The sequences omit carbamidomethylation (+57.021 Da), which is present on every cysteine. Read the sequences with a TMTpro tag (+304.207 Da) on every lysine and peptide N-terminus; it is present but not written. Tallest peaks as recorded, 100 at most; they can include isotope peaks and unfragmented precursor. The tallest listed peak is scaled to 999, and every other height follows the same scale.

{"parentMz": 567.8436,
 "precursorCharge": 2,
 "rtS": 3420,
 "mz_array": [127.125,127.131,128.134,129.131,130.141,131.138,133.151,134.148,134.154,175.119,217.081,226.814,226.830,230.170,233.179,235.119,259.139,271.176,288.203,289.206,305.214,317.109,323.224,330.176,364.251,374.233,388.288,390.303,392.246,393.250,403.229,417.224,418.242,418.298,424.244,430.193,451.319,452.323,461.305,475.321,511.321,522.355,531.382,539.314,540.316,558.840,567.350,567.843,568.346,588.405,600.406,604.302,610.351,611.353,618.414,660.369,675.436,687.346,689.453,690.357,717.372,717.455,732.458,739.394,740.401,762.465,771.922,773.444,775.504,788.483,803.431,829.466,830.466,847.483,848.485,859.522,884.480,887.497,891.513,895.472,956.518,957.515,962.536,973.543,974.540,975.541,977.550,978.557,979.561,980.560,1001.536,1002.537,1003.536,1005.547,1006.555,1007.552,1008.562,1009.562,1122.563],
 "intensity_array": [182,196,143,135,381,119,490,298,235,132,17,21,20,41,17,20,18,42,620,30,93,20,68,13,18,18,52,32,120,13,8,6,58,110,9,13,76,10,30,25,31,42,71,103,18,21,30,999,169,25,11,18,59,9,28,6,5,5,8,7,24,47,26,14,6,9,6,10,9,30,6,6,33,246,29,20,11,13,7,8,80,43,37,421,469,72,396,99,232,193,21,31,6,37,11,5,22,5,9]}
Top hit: LISNDLR
Match probability: 98%
Mods: only the fixed ones
Share of listed intensity explained: 59%
Matched peaks:
175.119  y1
288.203  y2
403.229  y3
259.139  y4 2+
604.302  y5
418.298  b1
531.382  b2
618.414  b3
732.458  b4
847.483  b5
271.176  y2-NH3
600.406  b3-H2O
829.466  b5-H2O
390.303  a1
558.840  precursor-H2O 2+
567.843  precursor 2+
317.109  internal SND
430.193  internal ISND
305.214  cleaved tag
127.125  reporter
127.131  reporter
128.134  reporter
129.131  reporter
130.141  reporter
131.138  reporter
133.151  reporter
134.148  reporter
134.154  reporter
289.206  y2 isotope
568.346  precursor 2+ isotope
848.485  b5 isotope

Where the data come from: enzyme=trypsin. Measurements were performed with Orbitrap Fusion Lumos as the instrument.